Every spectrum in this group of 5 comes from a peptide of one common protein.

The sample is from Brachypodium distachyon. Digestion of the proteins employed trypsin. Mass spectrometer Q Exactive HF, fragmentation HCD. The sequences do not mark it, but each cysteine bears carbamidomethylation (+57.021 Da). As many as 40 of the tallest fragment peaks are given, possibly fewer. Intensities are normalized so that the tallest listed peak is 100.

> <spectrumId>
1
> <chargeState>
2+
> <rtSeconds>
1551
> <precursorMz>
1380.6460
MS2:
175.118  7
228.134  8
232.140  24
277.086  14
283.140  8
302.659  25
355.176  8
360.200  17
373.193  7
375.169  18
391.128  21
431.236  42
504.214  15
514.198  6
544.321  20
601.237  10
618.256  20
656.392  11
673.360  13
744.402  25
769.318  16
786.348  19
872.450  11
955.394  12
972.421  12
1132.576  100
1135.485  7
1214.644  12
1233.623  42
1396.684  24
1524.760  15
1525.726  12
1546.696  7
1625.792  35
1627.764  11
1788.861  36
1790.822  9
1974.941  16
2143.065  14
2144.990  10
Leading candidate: NLM(+15.99)ENPAWYTQYTPYQAEIAQGR (confident)
Assignments: 175.118 (y1), 228.134 (b2), 232.140 (y2), 277.086 (int(M(+15.99)E)), 283.140 (int(NPA)), 355.176 (int(PAW)), 360.200 (y3), 375.169 (b3), 391.128 (int(M(+15.99)EN)), 431.236 (y4), 504.214 (b4), 544.321 (y5), 601.237 (b5-17), 618.256 (b5), 673.360 (y6), 744.402 (y7), 769.318 (b7-17), 786.348 (b7), 872.450 (y8), 955.394 (b8-17), 972.421 (b8), 1132.576 (y10), 1135.485 (b9), 1233.623 (y11), 1396.684 (y12), 1524.760 (y13), 1625.792 (y14), 1788.861 (y15), 1974.941 (y16)

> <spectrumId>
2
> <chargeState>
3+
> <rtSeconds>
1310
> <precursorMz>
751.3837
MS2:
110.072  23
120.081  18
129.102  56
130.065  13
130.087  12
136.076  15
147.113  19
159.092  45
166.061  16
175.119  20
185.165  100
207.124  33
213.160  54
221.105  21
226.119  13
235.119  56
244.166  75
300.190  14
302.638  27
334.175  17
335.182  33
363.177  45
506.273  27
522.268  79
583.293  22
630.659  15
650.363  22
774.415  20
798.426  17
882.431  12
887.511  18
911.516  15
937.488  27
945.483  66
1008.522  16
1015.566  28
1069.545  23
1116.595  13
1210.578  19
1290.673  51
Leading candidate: GAPHPPQLLMSDAWTKPYSR (confident)
Assignments: 110.072 (Imm-H), 136.076 (Imm-Y), 159.092 (Imm-W), 175.119 (y1), 226.119 (b3), 335.182 (a4), 363.177 (b4), 522.268 (y4), 650.363 (y5), 798.426 (b8), 911.516 (b9), 937.488 (y7), 945.483 (y16^2), 1008.522 (y8), 1210.578 (y10)

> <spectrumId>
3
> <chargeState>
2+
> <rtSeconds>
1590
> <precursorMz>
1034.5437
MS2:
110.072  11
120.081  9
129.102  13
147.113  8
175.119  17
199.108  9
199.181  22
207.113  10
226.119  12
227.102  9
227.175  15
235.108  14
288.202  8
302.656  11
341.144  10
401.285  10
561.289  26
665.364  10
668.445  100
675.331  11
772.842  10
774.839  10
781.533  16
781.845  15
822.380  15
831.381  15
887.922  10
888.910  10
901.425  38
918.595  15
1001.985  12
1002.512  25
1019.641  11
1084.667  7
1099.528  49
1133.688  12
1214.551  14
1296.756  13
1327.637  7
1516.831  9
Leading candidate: SFIGM(+15.99)GYYNTHIPAVILR (confident)
Assignments: 110.072 (Imm-H), 120.081 (Imm-F), 175.119 (y1), 207.113 (a2), 235.108 (b2), 288.202 (y2), 401.285 (y3), 668.445 (y6), 781.533 (y7), 918.595 (y8), 1019.641 (y9), 1133.688 (y10), 1296.756 (y11), 1516.831 (y13)

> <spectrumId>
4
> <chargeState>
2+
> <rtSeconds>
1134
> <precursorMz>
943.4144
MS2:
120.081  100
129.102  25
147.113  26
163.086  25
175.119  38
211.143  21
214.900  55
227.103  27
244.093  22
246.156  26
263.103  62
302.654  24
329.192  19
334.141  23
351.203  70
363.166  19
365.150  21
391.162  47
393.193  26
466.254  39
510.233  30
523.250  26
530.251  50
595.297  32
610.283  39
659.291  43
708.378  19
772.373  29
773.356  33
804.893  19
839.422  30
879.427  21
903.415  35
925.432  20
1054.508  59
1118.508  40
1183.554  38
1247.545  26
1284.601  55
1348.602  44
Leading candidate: FDAGFTESQMLEHM(+15.99)AR (confident)
Assignments: 120.081 (Imm-F), 175.119 (y1), 244.093 (int(DAG)), 246.156 (y2), 263.103 (b2), 329.192 (y3-64), 334.141 (b3), 363.166 (a4), 391.162 (b4), 393.193 (y3), 466.254 (y4-64), 530.251 (y4), 595.297 (y5-64), 659.291 (y5), 708.378 (y6-64), 772.373 (y6), 839.422 (y7-64), 903.415 (y7), 1054.508 (y9-64), 1118.508 (y9), 1183.554 (y10-64), 1247.545 (y10), 1284.601 (y11-64), 1348.602 (y11)

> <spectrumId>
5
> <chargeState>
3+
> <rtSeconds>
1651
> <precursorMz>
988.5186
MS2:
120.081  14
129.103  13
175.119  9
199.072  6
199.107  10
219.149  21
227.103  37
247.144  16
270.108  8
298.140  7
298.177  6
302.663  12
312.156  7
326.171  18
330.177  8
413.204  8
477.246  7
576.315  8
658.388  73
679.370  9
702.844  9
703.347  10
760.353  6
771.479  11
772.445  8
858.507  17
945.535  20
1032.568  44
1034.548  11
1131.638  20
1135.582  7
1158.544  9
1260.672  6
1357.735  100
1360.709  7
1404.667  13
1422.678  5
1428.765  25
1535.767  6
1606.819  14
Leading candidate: VFSGGKPVDFTAESIAPEVSSSIPSSLVR (confident)
Assignments: 120.081 (Imm-F), 175.119 (y1), 199.107 (int(PE-28)), 219.149 (a2), 227.103 (int(PE)), 247.144 (b2), 298.140 (int(APE)), 298.177 (int(SIP)), 312.156 (int(PVD)), 326.171 (int(PEV)), 330.177 (int(SGGK)), 413.204 (int(PEVS)), 576.315 (b6), 658.388 (y6), 679.370 (y13^2), 702.844 (b14-18^2), 703.347 (b14-18^2 M+1), 771.479 (y7), 772.445 (b8), 858.507 (y8), 945.535 (y9), 1032.568 (y10), 1131.638 (y11), 1135.582 (b11), 1260.672 (y12), 1357.735 (y13), 1404.667 (b14-18), 1422.678 (b14), 1428.765 (y14), 1535.767 (b15), 1606.819 (b16)

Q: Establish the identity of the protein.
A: Glycine cleavage system P protein (LOC100845191, I1HQW3).

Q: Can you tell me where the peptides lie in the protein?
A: FDAGFTESQMLEHMAR (117-132), SFIGMGYYNTHIPAVILR (142-159), NLMENPAWYTQYTPYQAEIAQGR (160-182), VFSGGKPVDFTAESIAPEVSSSIPSSLVR (499-527), GAPHPPQLLMSDAWTKPYSR (962-981).

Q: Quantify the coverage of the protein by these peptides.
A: 10% coverage, from 106 of 1033 residues.